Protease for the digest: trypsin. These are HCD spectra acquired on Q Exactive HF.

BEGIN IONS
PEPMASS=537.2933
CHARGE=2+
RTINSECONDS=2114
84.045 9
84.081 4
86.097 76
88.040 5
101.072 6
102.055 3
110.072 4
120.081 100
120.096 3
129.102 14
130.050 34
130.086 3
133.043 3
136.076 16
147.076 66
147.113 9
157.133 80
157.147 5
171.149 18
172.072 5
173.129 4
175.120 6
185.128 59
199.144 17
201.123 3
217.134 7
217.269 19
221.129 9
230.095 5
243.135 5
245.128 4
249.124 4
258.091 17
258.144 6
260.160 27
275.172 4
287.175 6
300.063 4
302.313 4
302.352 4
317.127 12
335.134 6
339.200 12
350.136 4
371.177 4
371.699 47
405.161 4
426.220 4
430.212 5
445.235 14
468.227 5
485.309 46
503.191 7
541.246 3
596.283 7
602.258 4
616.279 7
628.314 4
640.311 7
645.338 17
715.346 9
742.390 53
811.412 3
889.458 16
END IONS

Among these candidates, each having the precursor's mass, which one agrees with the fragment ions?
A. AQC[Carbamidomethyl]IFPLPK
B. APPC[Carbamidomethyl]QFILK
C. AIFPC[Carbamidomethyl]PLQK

AIFPC[Carbamidomethyl]PLQK, labeled C. Matched fragment ions of the b and y series: 1 for A, 1 for B and 9 for C.

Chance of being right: 99%
Ions assigned: Imm-Q-NH3 84.045 | Imm-K-NH3 84.081 | Imm-L/I 86.097 | Imm-Q 101.072 | Imm-F 120.081 | y_1-H2O 129.102 | y_1-NH3 130.086 | Imm-C(cam) 133.043 | y_1 147.113 | a_2 157.133 | b_2 185.128 | int. FP-CO 217.134 | int. PC[Carbamidomethyl]-CO 230.095 | int. FP 245.128 | int. PC[Carbamidomethyl] 258.091 | y_2-NH3 258.144 | y_2 275.172 | int. PLQ 339.200 | int. C[Carbamidomethyl]PL 371.177 | y_6++ 371.699 | int. FPC[Carbamidomethyl] 405.161 | y_7++ 445.235 | int. PC[Carbamidomethyl]PL 468.227 | y_4 485.309 | int. PC[Carbamidomethyl]PLQ 596.283 | y_5-NH3 628.314 | y_5 645.338 | y_6 742.390 | y_7 889.458
Likely also present: NGYISDFAVVDNHR (3+), giving b_2 172.072 | y_1 175.120 | b_3 335.134 | y_3 426.220 | y_4 541.246 | y_5 640.311